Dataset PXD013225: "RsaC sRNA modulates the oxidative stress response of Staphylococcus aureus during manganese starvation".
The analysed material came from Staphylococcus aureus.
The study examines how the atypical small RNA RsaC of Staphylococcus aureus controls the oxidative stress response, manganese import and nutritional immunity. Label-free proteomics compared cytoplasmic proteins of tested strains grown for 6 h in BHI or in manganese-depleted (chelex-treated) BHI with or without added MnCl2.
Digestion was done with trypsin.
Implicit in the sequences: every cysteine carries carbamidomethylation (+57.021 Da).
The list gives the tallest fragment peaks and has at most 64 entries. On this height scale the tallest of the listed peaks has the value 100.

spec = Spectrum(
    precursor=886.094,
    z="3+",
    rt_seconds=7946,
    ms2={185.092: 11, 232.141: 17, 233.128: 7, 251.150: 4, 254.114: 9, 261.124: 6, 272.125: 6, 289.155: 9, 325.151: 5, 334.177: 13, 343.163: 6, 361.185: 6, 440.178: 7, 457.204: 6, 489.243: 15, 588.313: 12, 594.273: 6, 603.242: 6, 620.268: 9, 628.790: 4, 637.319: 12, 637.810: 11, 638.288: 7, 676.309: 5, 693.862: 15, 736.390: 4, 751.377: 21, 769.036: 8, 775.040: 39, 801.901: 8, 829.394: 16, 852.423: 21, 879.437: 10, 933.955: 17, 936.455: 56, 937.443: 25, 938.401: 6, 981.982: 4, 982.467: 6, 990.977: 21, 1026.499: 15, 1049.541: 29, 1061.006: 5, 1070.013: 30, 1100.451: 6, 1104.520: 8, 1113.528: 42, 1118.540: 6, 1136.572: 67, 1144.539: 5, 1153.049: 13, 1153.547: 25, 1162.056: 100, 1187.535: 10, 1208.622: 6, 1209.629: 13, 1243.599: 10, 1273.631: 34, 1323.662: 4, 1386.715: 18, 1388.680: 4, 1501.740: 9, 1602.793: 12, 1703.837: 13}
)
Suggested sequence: GIYPSSANYTTDLHSLGQYVQEGR
Estimated confidence: confident, 99%
Monoisotopic mass: 2655.2565 Da
Explained intensity: 82%
Bonds covered: 21 of 23
Protein's organism: Staphylococcus aureus
Observed mass: 2655.260 Da
Residues whose order the peaks leave open: G1-I2, G23-R24
Peak annotations:
mz,ion
232.14,y2
361.19,y3
489.24,y4
588.31,y5
751.38,y6
879.44,y7
936.46,y8
1049.54,y9
1136.57,y10
1273.63,y11
637.32,y11 2+
1386.72,y12
693.86,y12 2+
1501.74,y13
1602.79,y14
801.90,y14 2+
1703.84,y15
852.42,y15 2+
933.96,y16 2+
990.98,y17 2+
1026.50,y18 2+
1070.01,y19 2+
1113.53,y20 2+
1162.06,y21 2+
775.04,y21 3+
829.39,y22 3+
334.18,b3
982.47,y17-NH3 2+
1061.01,y19-H2O 2+
1104.52,y20-H2O 2+
1153.05,y21-H2O 2+
1153.55,y21-NH3 2+
185.09,PS internal
233.13,YP-CO internal
251.15,LH internal
254.11,PSS-H2O internal
261.12,YP internal
272.13,PSS internal
343.16,PSSA internal
457.20,PSSAN internal
620.27,PSSANY internal